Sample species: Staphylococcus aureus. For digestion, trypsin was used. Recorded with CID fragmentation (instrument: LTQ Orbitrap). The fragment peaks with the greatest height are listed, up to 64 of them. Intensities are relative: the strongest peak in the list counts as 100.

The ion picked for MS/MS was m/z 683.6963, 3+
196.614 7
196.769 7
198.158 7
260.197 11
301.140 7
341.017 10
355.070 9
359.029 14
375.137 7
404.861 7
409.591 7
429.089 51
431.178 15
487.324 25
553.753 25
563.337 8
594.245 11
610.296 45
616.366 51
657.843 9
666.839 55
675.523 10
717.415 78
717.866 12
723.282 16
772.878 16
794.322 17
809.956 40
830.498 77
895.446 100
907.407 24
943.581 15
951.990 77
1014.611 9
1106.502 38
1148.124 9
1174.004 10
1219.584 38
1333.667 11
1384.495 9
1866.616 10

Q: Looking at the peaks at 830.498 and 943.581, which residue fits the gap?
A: The step is 113.083; leucine or isoleucine (L/I) has residue mass 113.084 and matches it.

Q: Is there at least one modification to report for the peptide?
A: No.

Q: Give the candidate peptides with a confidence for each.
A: TDDVYEAIQALITEQVIK
Conf.: 99%

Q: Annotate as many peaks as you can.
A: {"260.20": "y2", "487.32": "y4", "616.37": "y5", "717.42": "y6", "830.50": "y7", "943.58": "y8", "1014.61": "y9", "809.96": "y14(2+)", "431.18": "b4", "594.25": "b5", "723.28": "b6", "794.32": "b7", "907.41": "b8", "1106.50": "b10", "1219.58": "b11"}

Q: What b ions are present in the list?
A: b4, b5, b6, b7, b8, b10 and b11.